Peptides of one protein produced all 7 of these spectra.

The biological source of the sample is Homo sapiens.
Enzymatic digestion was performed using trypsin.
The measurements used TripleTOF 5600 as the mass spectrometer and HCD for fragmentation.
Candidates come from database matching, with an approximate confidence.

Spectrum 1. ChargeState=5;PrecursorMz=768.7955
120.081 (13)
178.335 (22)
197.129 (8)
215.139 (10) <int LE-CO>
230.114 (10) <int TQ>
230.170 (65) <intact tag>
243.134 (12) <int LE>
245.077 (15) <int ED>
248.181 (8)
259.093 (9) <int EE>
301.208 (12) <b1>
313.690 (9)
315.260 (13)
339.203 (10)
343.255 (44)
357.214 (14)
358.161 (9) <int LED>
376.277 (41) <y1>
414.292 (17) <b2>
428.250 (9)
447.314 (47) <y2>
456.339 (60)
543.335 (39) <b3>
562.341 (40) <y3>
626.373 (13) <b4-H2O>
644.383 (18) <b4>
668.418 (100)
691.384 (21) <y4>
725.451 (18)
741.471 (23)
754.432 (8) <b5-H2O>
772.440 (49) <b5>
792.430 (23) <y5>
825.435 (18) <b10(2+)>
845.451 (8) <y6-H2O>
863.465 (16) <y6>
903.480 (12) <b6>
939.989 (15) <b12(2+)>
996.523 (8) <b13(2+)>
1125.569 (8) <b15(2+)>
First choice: [+229.1629]-ALETQMEEMK[+229.1629]TQLEELEDELQATEDAK[+229.1629]
Certainty: 99%

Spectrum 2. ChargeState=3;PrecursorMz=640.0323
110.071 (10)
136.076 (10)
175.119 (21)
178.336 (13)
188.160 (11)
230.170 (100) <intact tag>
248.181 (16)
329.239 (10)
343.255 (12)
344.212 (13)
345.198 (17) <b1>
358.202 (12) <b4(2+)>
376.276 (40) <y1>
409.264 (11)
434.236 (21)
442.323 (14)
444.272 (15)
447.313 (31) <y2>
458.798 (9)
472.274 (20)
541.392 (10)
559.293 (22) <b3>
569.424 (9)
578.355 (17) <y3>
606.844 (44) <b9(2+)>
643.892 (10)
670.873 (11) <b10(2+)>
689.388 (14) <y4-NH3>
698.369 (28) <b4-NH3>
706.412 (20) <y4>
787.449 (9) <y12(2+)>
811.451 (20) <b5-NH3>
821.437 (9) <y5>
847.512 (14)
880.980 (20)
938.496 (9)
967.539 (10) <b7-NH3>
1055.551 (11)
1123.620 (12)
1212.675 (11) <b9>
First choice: [+229.1629]-DVDRIVGLDQMAK[+229.1629]
Certainty: 99%

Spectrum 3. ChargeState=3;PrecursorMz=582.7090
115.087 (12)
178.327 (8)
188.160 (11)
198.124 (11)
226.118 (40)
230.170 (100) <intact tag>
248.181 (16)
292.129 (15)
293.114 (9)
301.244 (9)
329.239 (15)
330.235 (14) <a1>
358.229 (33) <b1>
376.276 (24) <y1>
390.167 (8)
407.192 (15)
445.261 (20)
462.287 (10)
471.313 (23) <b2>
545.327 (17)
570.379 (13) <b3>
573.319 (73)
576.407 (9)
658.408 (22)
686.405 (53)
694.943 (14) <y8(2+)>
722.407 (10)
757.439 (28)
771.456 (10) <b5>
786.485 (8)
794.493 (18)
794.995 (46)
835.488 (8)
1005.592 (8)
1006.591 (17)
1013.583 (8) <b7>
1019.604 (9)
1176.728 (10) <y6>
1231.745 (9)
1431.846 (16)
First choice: [+229.1629]-QLVSNLEK[+229.1629]K[+229.1629]
Certainty: 99%

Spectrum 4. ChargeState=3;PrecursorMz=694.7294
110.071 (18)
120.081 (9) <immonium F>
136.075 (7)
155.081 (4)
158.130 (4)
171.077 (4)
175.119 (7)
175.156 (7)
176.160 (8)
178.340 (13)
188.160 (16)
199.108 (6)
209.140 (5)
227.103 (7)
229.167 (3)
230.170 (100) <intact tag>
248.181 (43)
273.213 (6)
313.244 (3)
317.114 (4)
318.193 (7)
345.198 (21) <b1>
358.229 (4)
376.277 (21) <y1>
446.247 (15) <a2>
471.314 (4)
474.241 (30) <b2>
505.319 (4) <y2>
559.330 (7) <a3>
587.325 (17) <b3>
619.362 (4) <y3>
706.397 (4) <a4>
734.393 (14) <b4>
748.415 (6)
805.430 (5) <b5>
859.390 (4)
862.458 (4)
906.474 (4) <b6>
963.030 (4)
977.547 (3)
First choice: [+229.1629]-DEIFATAK[+229.1629]ENEK[+229.1629]
Certainty: 99%

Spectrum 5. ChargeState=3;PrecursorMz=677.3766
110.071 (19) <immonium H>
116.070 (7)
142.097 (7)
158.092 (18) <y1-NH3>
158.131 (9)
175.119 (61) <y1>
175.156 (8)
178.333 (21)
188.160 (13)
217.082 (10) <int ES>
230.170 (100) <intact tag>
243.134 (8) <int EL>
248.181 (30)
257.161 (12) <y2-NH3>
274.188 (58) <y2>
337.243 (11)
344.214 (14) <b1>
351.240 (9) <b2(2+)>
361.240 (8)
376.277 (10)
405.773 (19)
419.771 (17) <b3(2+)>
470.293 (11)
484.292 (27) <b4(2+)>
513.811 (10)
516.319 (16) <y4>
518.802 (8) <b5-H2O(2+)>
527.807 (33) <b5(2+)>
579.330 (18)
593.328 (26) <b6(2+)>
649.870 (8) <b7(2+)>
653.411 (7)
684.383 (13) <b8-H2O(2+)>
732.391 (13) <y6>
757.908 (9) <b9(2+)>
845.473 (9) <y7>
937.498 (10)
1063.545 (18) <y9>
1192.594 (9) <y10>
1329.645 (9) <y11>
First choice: [+229.1629]-NK[+229.1629]HESMISELEVR
Certainty: 99%

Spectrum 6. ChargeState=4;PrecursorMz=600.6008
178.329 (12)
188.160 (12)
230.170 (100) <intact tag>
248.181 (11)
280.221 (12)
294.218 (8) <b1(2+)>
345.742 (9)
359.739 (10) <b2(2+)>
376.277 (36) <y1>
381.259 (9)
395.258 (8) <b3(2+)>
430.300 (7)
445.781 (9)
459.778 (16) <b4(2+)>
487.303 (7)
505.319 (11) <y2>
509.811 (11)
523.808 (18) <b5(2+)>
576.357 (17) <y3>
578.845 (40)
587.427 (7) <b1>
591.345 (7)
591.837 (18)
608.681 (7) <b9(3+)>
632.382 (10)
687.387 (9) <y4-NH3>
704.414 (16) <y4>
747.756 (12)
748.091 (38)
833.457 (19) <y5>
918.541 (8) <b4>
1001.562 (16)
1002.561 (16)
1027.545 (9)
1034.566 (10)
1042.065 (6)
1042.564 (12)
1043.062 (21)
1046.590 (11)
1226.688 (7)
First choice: [+229.1629]-K[+229.1629]MAEQYK[+229.1629]EQAEK[+229.1629]
Certainty: 99%

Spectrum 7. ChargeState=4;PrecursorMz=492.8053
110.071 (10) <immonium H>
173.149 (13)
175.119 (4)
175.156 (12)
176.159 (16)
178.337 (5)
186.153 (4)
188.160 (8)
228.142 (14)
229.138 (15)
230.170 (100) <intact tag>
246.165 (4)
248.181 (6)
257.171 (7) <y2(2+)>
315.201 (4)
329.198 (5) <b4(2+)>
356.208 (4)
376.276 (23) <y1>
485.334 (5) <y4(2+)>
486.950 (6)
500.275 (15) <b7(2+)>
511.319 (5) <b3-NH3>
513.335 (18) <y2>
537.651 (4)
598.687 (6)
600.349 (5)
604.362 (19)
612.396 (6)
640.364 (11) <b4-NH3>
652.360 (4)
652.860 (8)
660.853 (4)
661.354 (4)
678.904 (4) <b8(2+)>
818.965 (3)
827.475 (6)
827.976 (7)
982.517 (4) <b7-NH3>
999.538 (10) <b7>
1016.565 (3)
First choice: [+229.1629]-ARAELNDK[+229.1629]VHK[+229.1629]
Certainty: 99%

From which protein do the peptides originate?
Myosin-11 (MYH11, P35749).